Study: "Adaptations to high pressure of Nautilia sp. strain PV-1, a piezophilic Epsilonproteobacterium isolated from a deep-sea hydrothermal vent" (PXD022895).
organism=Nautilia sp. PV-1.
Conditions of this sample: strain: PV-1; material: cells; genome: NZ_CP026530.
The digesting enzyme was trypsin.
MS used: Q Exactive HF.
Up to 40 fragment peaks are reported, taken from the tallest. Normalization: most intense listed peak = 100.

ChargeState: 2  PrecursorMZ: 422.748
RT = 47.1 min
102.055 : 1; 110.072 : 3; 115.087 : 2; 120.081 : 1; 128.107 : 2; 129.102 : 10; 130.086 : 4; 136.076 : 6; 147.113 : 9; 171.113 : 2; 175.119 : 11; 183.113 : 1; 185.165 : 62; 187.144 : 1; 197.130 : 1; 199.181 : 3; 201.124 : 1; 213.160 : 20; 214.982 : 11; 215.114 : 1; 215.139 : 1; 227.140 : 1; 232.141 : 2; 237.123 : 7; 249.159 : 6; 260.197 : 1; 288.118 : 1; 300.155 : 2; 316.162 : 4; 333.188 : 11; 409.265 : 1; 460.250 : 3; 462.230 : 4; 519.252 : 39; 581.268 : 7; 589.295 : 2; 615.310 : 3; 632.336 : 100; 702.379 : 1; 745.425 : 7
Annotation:
632.336	y6
185.165	a2
519.252	y5
213.160	b2
333.188	y3
175.119	y1
745.425	y7
316.162	y3-NH3
462.230	y4
615.310	y6-NH3
300.155	internal LGE
232.141	y2
171.113	internal LG
288.118	internal GET
102.055	immonium E
215.114	y2-NH3
Assignment: VILGETGR (99%)
Molecular formula: C36H65N11O12 | Monoisotopic mass: 843.4814 Da | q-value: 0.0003 | From protein: NADH-ubiquinone oxidoreductase (NAMH_1421, B9L625) | Protein positions: 272-279 | Residues whose order the peaks leave open: none